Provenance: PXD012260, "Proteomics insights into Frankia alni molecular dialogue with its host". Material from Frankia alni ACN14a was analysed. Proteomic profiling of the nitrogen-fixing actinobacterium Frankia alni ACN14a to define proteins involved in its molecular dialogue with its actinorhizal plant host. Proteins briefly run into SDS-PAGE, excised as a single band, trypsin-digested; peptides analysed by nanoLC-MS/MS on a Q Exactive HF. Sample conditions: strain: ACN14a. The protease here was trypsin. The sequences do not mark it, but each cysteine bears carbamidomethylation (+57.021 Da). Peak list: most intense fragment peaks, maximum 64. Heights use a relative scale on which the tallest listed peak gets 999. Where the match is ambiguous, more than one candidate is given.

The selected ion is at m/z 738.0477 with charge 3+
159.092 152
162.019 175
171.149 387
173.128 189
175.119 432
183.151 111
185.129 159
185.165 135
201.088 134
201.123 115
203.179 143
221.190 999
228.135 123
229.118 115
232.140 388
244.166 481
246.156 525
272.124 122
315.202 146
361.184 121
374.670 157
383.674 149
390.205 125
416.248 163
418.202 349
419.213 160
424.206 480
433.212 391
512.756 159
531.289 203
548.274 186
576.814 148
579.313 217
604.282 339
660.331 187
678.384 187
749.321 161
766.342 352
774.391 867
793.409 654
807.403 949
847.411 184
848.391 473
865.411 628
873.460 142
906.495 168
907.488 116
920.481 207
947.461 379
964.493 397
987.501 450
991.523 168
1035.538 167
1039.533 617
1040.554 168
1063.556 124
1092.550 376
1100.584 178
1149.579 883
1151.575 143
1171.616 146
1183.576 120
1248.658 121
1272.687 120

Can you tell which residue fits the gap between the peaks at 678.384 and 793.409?
The gap comes to 115.025. The residue that fits is aspartate (D), residue mass 115.027.

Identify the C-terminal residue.
Lysine, symbol K.

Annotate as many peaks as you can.
  173.128 TV-CO internal
  201.123 TV internal
  229.118 ID internal
  244.166 y2
  315.202 y3
  374.670 b7-H2O^2+
  383.674 b7^2+
  416.248 y4
  424.206 b8-H2O^2+
  433.212 b8^2+
  579.313 y5
  678.384 y6
  749.321 b7-NH3
  766.342 b7
  793.409 y7
  847.411 b8-H2O
  848.391 b8-NH3
  865.411 b8
  906.495 y8
  947.461 b9-NH3
  964.493 b9
  1035.538 y9
  1063.556 b10
  1092.550 y10
  1149.579 y11
  1248.658 y12

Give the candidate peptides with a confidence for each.
QEGNHTVVVVGGEIDVYTAPK, 99%

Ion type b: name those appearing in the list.
b7, b8, b9 and b10.

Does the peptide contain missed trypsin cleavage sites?
Missed sites: 0.

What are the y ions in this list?
y2, y3, y4, y5, y6, y7, y8, y9, y10, y11 and y12.